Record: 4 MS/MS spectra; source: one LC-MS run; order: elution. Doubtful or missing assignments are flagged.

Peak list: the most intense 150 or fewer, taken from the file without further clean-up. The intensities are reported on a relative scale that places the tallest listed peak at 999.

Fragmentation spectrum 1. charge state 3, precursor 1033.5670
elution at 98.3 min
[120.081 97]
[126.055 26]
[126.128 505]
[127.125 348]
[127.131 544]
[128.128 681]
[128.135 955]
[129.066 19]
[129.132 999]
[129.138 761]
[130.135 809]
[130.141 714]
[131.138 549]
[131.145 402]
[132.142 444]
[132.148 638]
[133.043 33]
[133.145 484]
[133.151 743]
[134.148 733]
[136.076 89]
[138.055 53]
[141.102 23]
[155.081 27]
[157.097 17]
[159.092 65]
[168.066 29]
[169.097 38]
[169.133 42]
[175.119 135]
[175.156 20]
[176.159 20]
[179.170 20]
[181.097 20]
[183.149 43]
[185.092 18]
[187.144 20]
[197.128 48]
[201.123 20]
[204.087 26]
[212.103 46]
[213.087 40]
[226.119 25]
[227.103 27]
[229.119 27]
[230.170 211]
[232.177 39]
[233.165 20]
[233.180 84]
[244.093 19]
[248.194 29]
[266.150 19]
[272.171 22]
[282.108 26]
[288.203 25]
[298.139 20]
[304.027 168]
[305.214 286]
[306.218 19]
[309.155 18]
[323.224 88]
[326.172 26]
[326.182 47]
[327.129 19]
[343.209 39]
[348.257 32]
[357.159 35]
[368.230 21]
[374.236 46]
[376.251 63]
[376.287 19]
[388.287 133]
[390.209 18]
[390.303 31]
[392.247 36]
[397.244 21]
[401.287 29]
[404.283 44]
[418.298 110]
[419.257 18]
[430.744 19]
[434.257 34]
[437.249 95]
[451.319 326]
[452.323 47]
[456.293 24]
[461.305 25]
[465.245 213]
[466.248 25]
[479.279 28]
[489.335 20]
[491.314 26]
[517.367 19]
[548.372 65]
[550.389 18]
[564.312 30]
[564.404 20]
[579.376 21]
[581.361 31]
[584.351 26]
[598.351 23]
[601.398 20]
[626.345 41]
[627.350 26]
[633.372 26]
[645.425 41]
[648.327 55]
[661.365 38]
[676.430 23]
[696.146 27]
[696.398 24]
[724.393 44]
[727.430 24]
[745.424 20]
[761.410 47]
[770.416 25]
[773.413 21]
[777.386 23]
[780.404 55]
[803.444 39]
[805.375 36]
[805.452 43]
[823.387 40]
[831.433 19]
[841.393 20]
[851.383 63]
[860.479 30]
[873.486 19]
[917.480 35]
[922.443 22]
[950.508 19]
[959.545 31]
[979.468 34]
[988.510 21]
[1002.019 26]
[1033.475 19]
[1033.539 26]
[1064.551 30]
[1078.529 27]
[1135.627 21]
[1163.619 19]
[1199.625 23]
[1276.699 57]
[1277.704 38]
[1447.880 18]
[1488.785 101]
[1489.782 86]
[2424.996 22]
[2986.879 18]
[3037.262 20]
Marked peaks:
y1: 175.119
y3: 343.209
y4: 456.293
y5: 584.351
y7: 770.416
y8: 917.480
y9: 1064.551
y10: 1163.619
y11: 1276.699
y13: 1488.785
b1: 465.245
b3: 661.365
b5: 922.443
b6: 979.468
b7: 1078.529
b9++: 805.452
y3-NH3: 326.182
a1: 437.249
a3: 633.372
PDI internal: 326.172
PVC[+57.0215] internal: 357.159
imm. F: 120.081
imm. C(cam): 133.043
tag ion: 305.214
reporter ion: 126.128
reporter ion: 127.125
reporter ion: 127.131
reporter ion: 128.128
reporter ion: 128.135
reporter ion: 129.132
reporter ion: 129.138
reporter ion: 130.135
reporter ion: 130.141
reporter ion: 131.138
reporter ion: 131.145
reporter ion: 132.142
reporter ion: 132.148
reporter ion: 133.145
reporter ion: 133.151
reporter ion: 134.148
tag ion 13C: 306.218
b1 13C: 466.248
y11 13C: 1277.704
y13 13C: 1489.782
Candidate: [+304.2071]-C[+57.0215]PVC[+57.0215]TGVVK[+304.2071]PDIVFFGEQLPAR isolated at M+1 (99%)

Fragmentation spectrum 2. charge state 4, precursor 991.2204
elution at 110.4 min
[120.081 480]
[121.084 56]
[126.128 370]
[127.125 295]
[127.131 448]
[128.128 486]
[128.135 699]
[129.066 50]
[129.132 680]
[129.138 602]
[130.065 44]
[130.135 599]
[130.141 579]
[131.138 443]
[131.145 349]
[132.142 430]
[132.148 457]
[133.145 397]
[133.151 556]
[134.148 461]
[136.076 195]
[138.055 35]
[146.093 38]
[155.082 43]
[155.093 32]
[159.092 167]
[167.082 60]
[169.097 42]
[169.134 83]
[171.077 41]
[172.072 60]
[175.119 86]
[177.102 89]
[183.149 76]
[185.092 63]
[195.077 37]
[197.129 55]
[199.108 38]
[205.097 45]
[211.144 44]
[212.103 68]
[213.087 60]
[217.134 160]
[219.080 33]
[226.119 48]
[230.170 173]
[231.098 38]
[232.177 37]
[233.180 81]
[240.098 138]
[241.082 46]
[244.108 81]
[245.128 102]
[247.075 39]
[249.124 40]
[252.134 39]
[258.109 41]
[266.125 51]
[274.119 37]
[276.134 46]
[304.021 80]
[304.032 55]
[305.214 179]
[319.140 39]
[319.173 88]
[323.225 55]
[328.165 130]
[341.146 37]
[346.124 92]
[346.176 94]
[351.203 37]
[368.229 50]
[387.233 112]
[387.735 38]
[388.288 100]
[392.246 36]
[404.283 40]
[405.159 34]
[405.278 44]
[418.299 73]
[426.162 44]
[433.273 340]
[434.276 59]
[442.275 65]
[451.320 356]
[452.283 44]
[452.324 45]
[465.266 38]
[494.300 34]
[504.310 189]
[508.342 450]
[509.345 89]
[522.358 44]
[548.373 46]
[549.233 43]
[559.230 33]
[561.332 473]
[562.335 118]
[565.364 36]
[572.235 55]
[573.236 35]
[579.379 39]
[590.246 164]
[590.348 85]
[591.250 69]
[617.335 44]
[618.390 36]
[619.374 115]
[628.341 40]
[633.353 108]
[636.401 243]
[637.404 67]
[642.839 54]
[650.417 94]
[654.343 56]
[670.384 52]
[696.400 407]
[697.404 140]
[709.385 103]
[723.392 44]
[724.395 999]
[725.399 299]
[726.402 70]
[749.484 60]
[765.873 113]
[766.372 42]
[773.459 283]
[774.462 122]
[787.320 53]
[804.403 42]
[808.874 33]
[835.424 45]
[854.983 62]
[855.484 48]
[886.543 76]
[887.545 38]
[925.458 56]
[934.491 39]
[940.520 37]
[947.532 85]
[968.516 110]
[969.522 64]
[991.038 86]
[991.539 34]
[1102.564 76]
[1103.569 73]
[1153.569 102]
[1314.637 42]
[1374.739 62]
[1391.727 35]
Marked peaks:
y1: 451.320
y2: 508.342
y3: 636.401
y4: 773.459
y4++: 387.233
y5: 886.543
y6++: 494.300
y8++: 617.335
y11++: 804.403
b1: 433.273
b2: 504.310
b3: 561.332
b4: 724.395
b6: 968.516
y3-H2O: 618.390
y3-NH3: 619.374
a1: 405.278
a4: 696.400
a6: 940.520
AG internal: 129.066
NG internal: 172.072
GF-CO internal: 177.102
GF internal: 205.097
TE-H2O internal: 213.087
PF-CO internal: 217.134
DM-CO internal: 219.080
TE internal: 231.098
QE-H2O internal: 240.098
GW internal: 244.108
PF internal: 245.128
DM internal: 247.075
FT internal: 249.124
QE internal: 258.109
HQ internal: 266.125
FQ internal: 276.134
NGF internal: 319.140
PFT-H2O internal: 328.165
TED internal: 346.124
PFT internal: 346.176
PFTED internal: 590.246
imm. F: 120.081
imm. Y: 136.076
imm. W: 159.092
tag ion: 305.214
reporter ion: 126.128
reporter ion: 127.125
reporter ion: 127.131
reporter ion: 128.128
reporter ion: 128.135
reporter ion: 129.132
reporter ion: 129.138
reporter ion: 130.135
reporter ion: 130.141
reporter ion: 131.138
reporter ion: 131.145
reporter ion: 132.142
reporter ion: 132.148
reporter ion: 133.145
reporter ion: 133.151
reporter ion: 134.148
imm. F 13C: 121.084
y4++ 13C: 387.735
b1 13C: 434.276
y1 13C: 452.324
y2 13C: 509.345
b3 13C: 562.335
PFTED internal 13C: 591.250
y3 13C: 637.404
a4 13C: 697.404
b4 13C: 725.399
b4 13C2: 726.402
y4 13C: 774.462
y5 13C: 887.545
b6 13C: 969.522
Candidate: [+304.2071]-QAGYPFTEDMNGFQQEGFGWMDMTIHQGK[+304.2071] isolated at M+3 (85%) / [+304.2071]-QAGYPFTEDMN[+0.9840]GFQQEGFGWMDMTIHQGK[+304.2071] isolated at M+2 (5%)
Either deamidation, or the instrument picked a heavier isotope.

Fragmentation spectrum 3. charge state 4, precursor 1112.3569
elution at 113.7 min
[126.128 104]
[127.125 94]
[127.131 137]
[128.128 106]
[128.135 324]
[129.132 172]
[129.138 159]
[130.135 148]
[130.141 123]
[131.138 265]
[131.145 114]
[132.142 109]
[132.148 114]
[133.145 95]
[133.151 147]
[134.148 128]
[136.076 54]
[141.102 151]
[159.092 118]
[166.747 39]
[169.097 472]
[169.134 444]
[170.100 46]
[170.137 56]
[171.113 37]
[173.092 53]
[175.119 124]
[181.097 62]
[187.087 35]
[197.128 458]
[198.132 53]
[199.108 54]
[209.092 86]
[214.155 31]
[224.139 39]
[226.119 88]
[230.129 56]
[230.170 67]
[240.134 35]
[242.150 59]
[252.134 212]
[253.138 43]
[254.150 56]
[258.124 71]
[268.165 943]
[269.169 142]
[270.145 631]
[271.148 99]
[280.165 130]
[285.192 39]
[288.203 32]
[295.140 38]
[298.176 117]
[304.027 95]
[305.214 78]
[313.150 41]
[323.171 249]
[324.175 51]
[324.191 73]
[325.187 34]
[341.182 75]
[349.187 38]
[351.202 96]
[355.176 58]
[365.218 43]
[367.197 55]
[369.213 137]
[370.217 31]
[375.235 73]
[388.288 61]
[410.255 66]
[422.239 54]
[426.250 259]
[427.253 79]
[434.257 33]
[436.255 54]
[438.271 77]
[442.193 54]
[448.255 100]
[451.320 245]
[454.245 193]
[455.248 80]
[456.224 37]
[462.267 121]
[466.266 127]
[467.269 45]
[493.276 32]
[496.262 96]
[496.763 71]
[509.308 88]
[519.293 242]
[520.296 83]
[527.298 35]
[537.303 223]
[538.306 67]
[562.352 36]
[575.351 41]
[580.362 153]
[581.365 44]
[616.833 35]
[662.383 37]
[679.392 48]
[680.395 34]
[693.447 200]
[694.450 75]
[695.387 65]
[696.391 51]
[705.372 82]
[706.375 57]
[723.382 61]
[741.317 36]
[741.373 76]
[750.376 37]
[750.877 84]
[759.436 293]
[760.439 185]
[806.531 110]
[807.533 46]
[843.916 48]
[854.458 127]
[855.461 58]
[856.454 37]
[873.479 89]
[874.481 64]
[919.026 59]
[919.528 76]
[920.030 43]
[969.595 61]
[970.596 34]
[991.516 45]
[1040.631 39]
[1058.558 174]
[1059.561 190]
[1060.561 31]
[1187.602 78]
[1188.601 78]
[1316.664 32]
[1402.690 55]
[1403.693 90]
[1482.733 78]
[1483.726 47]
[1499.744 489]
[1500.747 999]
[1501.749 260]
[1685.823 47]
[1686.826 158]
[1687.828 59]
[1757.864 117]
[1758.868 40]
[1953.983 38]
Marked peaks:
y1: 451.320
y2: 580.362
y3: 693.447
y4: 806.531
y5: 969.595
y6: 1040.631
b1: 434.257
b4: 741.373
b5: 854.458
b6: 991.516
b6++: 496.262
b8++: 616.833
b11++: 919.026
y2-H2O: 562.352
imm. Y: 136.076
tag ion: 305.214
reporter ion: 126.128
reporter ion: 127.125
reporter ion: 127.131
reporter ion: 128.128
reporter ion: 128.135
reporter ion: 129.132
reporter ion: 129.138
reporter ion: 130.135
reporter ion: 130.141
reporter ion: 131.138
reporter ion: 131.145
reporter ion: 132.142
reporter ion: 132.148
reporter ion: 133.145
reporter ion: 133.151
reporter ion: 134.148
b6++ 13C: 496.763
y2 13C: 581.365
y3 13C: 694.450
y4 13C: 807.533
b5 13C: 855.461
b11++ 13C: 919.528
b11++ 13C2: 920.030
y5 13C: 970.596
Candidate: [+304.2071]-ESGYLHIQATK[+304.2071]PDTVGC[+57.0215]ALNDSPVGLAAYILEK[+304.2071] isolated at M+3 (60%) / [+304.2071]-ESGYLHIQATK[+304.2071]PDTVGC[+57.0215]ALN[+0.9840]DSPVGLAAYILEK[+304.2071] isolated at M+2 (30%)
Either deamidation, or the instrument picked a heavier isotope.

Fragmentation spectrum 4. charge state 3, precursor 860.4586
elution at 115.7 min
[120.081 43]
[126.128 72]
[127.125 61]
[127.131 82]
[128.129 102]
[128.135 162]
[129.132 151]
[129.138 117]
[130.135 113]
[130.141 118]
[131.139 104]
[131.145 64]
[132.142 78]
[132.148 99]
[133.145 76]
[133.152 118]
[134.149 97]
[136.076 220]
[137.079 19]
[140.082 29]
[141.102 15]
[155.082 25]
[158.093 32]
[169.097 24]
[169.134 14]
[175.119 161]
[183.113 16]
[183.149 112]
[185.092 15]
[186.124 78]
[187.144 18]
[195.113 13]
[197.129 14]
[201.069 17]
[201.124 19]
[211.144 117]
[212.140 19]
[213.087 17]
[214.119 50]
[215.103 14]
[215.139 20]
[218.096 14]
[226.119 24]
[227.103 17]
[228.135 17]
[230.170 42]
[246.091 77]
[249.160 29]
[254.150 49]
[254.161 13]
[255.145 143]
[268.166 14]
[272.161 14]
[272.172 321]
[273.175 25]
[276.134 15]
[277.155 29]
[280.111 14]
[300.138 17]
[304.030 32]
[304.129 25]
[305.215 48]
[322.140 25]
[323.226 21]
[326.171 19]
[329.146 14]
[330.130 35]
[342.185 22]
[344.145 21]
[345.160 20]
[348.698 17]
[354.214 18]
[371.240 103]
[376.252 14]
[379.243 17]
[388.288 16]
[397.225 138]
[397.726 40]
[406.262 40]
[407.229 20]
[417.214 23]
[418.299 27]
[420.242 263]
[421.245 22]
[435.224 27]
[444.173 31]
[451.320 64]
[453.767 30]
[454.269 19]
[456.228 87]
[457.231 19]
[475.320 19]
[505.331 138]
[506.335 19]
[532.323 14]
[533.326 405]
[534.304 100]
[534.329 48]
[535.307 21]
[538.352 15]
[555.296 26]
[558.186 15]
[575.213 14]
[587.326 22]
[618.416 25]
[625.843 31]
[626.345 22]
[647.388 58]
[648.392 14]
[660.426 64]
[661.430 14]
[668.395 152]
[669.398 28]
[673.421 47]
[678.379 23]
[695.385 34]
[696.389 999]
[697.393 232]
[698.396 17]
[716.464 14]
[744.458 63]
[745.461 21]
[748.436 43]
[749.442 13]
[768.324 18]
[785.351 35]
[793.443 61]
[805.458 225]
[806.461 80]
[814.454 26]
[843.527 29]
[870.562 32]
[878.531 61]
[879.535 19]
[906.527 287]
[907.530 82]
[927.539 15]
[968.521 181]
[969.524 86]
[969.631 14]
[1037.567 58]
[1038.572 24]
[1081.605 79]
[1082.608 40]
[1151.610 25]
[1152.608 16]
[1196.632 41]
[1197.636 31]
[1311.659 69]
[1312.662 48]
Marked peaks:
y1: 175.119
y2: 272.172
y3: 371.240
y3++: 186.124
y4: 534.304
y5: 647.388
y6: 748.436
y7: 805.458
y8: 968.521
y9: 1081.605
y10: 1196.632
y11: 1311.659
b1: 420.242
b2: 533.326
b3: 696.389
b4: 793.443
b5: 906.527
y1-NH3: 158.093
y2-H2O: 254.161
y2-NH3: 255.145
y3-NH3: 354.214
b3-H2O: 678.379
a2: 505.331
a3: 668.395
a5: 878.531
VP-CO internal: 169.134
PL-CO internal: 183.149
TL-CO internal: 187.144
VP internal: 197.129
PL internal: 211.144
NV internal: 214.119
VD internal: 215.103
TL internal: 215.139
LY-CO internal: 249.160
GTL-H2O internal: 254.150
GTL internal: 272.161
LY internal: 277.155
YGT-H2O internal: 304.129
YGT internal: 322.140
NVD internal: 329.146
VDD internal: 330.130
DDL internal: 344.145
LYGT internal: 435.224
NVDD internal: 444.173
imm. Y: 136.076
tag ion: 305.215
reporter ion: 126.128
reporter ion: 127.125
reporter ion: 127.131
reporter ion: 128.129
reporter ion: 128.135
reporter ion: 129.132
reporter ion: 129.138
reporter ion: 130.135
reporter ion: 130.141
reporter ion: 131.139
reporter ion: 131.145
reporter ion: 132.142
reporter ion: 132.148
reporter ion: 133.145
reporter ion: 133.152
reporter ion: 134.149
imm. Y 13C: 137.079
y2 13C: 273.175
b1 13C: 421.245
a2 13C: 506.335
b2 13C: 534.329
y4 13C: 535.307
y5 13C: 648.392
a3 13C: 669.398
b3 13C: 697.393
b3 13C2: 698.396
y6 13C: 749.442
y7 13C: 806.461
a5 13C: 879.535
b5 13C: 907.530
y8 13C: 969.524
y9 13C: 1082.608
y10 13C: 1197.636
y11 13C: 1312.662
Candidate: [+304.2071]-DLYPLM[+15.9949]NVDDLYGTLYVPR isolated at M+2 (85%) / other (15%)

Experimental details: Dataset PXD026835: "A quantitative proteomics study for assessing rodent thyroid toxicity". organism=Rattus norvegicus. Sample conditions: strain: Wistar (RjHan:WI), male; material: liver; fraction: 2. The proteins had been digested by trypsin. Instrument used: Q Exactive HF. Fragmentation used: HCD.